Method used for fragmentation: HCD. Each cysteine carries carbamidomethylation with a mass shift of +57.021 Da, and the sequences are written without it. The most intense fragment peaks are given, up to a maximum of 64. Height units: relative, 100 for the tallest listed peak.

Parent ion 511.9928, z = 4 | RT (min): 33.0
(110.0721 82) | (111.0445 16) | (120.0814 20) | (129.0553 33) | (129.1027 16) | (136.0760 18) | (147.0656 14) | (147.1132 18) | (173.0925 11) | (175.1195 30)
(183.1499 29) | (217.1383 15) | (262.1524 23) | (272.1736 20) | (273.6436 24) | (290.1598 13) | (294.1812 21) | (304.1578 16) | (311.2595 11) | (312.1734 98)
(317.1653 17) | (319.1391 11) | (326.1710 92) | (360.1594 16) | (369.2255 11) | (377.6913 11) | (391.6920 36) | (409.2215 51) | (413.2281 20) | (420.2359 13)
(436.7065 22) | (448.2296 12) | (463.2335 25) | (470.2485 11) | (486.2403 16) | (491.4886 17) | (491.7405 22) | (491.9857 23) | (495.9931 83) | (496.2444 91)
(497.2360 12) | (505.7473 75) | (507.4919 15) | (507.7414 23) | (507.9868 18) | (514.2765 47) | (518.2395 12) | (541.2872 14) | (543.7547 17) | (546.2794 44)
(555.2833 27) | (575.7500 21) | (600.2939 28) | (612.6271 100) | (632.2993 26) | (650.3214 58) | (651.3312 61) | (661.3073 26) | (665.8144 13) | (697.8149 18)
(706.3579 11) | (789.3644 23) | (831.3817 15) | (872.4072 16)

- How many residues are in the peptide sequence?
  It has 16 residues.

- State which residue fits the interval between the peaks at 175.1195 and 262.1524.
  The residue matching the gap of 87.0329 is serine (S), residue mass 87.0320.

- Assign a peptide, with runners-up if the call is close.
  RQQTHMLDVM(+15.99)QDHFSR (confidence 99%)

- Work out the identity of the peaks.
  326.1710 b5^2, 496.2444 precursor-CH4SO^4+i, 495.9931 precursor-CH4SO^4, 110.0721 Imm-H, 505.7473 b8^2, 651.3312 b5, 409.2215 y3, 514.2765 b4, 546.2794 y4, 391.6920 b6^2, 175.1195 y1, 600.2939 y10-CH4SO^2, 555.2833 b9^2, 632.2993 y10^2, 661.3073 y5, 273.6436 y4^2, 507.7414 precursor-NH3^4, 789.3644 y6, 262.1524 y2, 575.7500 y9^2, 120.0814 Imm-F, 413.2281 b3, 697.8149 y11^2, 543.7547 y9-CH4SO^2, 317.1653 b5-H2O^2, 360.1594 internal-MLD, 486.2403 y8-CH4SO^2, 872.4072 y7-CH4SO, 507.4919 precursor-H2O^4, 665.8144 y11-CH4SO^2, 518.2395 y8^2, 497.2360 b8-NH3^2, 448.2296 b7^2

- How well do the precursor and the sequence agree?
  The calculated value is m/z 511.9915, and the resulting error is +2.6 ppm.

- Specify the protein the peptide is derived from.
  Clusterin (CLU, P10909), residues 167 to 182.

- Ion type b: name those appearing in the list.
  b3, b4, b5, b6, b7, b8 and b9.